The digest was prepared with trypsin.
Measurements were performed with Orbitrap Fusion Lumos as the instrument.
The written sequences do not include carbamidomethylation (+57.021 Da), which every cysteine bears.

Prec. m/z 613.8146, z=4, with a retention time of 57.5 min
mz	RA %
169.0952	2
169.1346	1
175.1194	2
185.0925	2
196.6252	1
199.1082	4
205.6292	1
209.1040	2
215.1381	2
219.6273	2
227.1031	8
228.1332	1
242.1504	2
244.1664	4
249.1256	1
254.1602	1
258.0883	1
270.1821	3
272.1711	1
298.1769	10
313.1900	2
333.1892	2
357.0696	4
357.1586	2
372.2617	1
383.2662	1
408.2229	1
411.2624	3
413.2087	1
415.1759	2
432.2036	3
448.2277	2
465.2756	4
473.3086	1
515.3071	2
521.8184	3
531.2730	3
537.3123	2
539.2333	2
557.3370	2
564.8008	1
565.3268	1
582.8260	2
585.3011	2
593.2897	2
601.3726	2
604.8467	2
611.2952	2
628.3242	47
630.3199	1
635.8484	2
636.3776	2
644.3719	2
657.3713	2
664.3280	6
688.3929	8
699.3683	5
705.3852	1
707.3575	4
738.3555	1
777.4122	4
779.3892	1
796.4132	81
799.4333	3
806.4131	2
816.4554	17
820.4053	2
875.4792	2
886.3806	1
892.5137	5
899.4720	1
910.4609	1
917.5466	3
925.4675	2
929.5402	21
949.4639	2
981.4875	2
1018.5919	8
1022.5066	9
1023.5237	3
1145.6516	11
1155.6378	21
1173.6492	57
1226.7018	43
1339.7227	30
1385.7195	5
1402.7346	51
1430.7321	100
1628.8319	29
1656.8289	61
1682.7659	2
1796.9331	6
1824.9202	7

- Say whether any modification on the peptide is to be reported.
  No, none to report.

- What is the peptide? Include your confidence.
  RPSPVQARPPSPCPEPAPVCPR, firm, 99%

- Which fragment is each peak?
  {"y1": 175.1194, "internal PS": 185.0925, "internal PE-CO": 199.1082, "b4^2": 219.6273, "internal PE": 227.1031, "internal VQ": 228.1332, "b2": 254.1602, "y2": 272.1711, "b8^3": 298.1769, "b6^2": 333.1892, "internal PVC": 357.1586, "y3-NH3": 415.1759, "y3": 432.2036, "y4": 531.2730, "b5": 537.3123, "b16^3": 585.3011, "y5-NH3": 611.2952, "y5": 628.3242, "b12^2": 635.8484, "y6": 699.3683, "b13-NH3^2": 707.3575, "y7-NH3": 779.3892, "y7": 796.4132, "b15-NH3^2": 820.4053, "b8-NH3": 875.4792, "b8": 892.5137, "y8": 925.4675, "y17-H2O^2": 949.4639, "y9": 1022.5066, "a11": 1145.6516, "b11-H2O": 1155.6378, "b11": 1173.6492, "a13": 1402.7346, "b13": 1430.7321, "a15": 1628.8319, "b15": 1656.8289, "a17": 1796.9331, "b17": 1824.9202}

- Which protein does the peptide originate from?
  Uncharacterized protein (g.33576, A0A1B6GL70, Cuerna arida), residues 416 to 437.